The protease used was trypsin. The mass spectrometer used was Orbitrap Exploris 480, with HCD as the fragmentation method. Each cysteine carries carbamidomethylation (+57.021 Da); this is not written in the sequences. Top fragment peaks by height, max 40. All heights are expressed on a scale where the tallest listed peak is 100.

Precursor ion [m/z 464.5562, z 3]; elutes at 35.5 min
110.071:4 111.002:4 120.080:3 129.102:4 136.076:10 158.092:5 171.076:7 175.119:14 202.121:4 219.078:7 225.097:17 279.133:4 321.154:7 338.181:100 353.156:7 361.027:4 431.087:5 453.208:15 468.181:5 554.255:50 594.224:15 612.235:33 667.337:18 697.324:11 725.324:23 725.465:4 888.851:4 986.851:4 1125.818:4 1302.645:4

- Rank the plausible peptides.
  SHQDSGLITDYR
Probability correct: 99%
Lower-ranked matches: none close

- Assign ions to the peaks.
  338.181 (y2); 554.255 (y4); 612.235 (b6); 725.324 (b7); 667.337 (y5); 225.097 (b2); 594.224 (b6-H2O); 453.208 (y3); 175.119 (y1); 697.324 (a7); 136.076 (Y immonium); 353.156 (b3); 321.154 (y2-NH3); 468.181 (b4); 158.092 (y1-NH3); 110.071 (H immonium)

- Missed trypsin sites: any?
  No.